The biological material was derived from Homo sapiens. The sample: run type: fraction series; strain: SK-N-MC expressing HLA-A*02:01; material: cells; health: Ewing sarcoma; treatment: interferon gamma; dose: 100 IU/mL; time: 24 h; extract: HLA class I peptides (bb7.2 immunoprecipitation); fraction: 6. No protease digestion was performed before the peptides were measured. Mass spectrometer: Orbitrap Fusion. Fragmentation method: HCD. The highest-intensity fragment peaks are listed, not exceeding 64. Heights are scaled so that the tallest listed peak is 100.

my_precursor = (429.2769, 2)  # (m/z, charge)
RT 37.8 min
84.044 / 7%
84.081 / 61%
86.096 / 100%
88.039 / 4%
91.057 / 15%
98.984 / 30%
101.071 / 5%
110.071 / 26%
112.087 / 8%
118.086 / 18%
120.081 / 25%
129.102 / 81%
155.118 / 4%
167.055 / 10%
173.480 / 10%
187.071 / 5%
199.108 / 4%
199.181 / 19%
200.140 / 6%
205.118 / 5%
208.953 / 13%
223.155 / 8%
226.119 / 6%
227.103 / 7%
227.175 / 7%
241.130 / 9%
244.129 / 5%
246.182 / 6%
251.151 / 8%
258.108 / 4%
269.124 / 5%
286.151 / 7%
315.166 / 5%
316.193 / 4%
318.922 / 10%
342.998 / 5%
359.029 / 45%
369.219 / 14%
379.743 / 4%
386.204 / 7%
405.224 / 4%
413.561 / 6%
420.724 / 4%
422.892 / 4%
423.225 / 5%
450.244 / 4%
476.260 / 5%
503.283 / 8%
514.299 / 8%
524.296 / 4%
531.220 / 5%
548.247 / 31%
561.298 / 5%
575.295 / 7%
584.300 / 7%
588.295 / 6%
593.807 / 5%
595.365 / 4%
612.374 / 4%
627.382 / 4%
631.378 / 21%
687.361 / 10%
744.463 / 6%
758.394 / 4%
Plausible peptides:
  ILKAEGKV (45%)
  LLKDAAKV (25%)
Measured neutral mass: 856.539 Da
Ion assignments (top candidate):
84.044 / 7% (imm(E-H2O))
84.081 / 61% (imm(K-NH3))
86.096 / 100% (imm(L/I))
88.039 / 4% (unknown)
91.057 / 15% (unknown)
98.984 / 30% (unknown)
101.071 / 5% (unknown)
110.071 / 26% (unknown)
112.087 / 8% (unknown)
118.086 / 18% (y1)
120.081 / 25% (unknown)
129.102 / 81% (unknown)
155.118 / 4% (unknown)
167.055 / 10% (unknown)
173.480 / 10% (unknown)
187.071 / 5% (unknown)
199.108 / 4% (unknown)
199.181 / 19% (a2)
200.140 / 6% (unknown)
205.118 / 5% (unknown)
208.953 / 13% (unknown)
223.155 / 8% (unknown)
226.119 / 6% (unknown)
227.103 / 7% (unknown)
227.175 / 7% (b2)
241.130 / 9% (unknown)
244.129 / 5% (unknown)
246.182 / 6% (y2)
251.151 / 8% (unknown)
258.108 / 4% (internal-AEG)
269.124 / 5% (unknown)
286.151 / 7% (unknown)
315.166 / 5% (internal-EGK)
316.193 / 4% (y6++)
318.922 / 10% (unknown)
342.998 / 5% (unknown)
359.029 / 45% (unknown)
369.219 / 14% (unknown)
379.743 / 4% (unknown)
386.204 / 7% (internal-KAEG)
405.224 / 4% (unknown)
413.561 / 6% (unknown)
420.724 / 4% (unknown)
422.892 / 4% (unknown)
423.225 / 5% (unknown)
450.244 / 4% (unknown)
476.260 / 5% (unknown)
503.283 / 8% (y5)
514.299 / 8% (unknown)
524.296 / 4% (unknown)
531.220 / 5% (unknown)
548.247 / 31% (unknown)
561.298 / 5% (unknown)
575.295 / 7% (unknown)
584.300 / 7% (unknown)
588.295 / 6% (unknown)
593.807 / 5% (unknown)
595.365 / 4% (unknown)
612.374 / 4% (b6)
627.382 / 4% (unknown)
631.378 / 21% (y6)
687.361 / 10% (unknown)
744.463 / 6% (y7)
758.394 / 4% (unknown)